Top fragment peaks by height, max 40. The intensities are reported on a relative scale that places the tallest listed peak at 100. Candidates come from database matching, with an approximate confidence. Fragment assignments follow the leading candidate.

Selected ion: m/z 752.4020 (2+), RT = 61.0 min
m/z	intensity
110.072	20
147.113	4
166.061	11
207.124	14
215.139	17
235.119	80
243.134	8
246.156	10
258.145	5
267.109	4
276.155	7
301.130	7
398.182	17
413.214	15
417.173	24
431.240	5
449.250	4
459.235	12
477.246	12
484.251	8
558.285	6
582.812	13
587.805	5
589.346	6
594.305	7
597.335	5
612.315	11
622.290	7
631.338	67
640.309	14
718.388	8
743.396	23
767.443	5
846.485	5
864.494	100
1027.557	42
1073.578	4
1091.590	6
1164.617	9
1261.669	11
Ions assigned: 147.113 = y1 +K; 276.155 = y2 +Q(deam); 413.214 = y3 +H; 484.251 = y4 +A; 597.335 = y5 +L; 767.443 = y7 +GL; 864.494 = y8 +P; 1027.557 = y9 +Y; 1164.617 = y10 +H; 582.812 = y10²⁺; 1261.669 = y11 +P; 631.338 = y11²⁺; 243.134 = b2 +EL; 477.246 = b4 +PH; 640.309 = b5 +Y; 1091.590 = b10; 258.145 = y2-H2O; 459.235 = b4-H2O; 1073.578 = b10-H2O; 215.139 = a2; 449.250 = a4; 612.315 = a5; 743.396 = p-H2O²⁺; 207.124 = int. PH-CO; 235.119 = int. PH; 267.109 = int. HQ(deam); 301.130 = int. HY; 398.182 = int. PHY; 589.346 = int. PGLLAH; 110.072 = imm(H)
Best hit: ELPHYPGLLAHQ(deam)K (confident)
PTMs: deamidation on Q12; Calculated monoisotopic mass: 1502.7882 Da; Error: +0.9 ppm; Share of listed intensity explained: 86%; Bond coverage: 10 of 12; Protein match: Mucin-7 (MUC7, Q8TAX7); Protein positions: 44-56; Organism: Homo sapiens; Stretches of unproven order: E1-L2, G7-L8

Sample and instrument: This sample is of Homo sapiens origin. Recorded for this sample: material: saliva; clinical group: healthy; fraction: 6. The spectra were recorded with HCD fragmentation.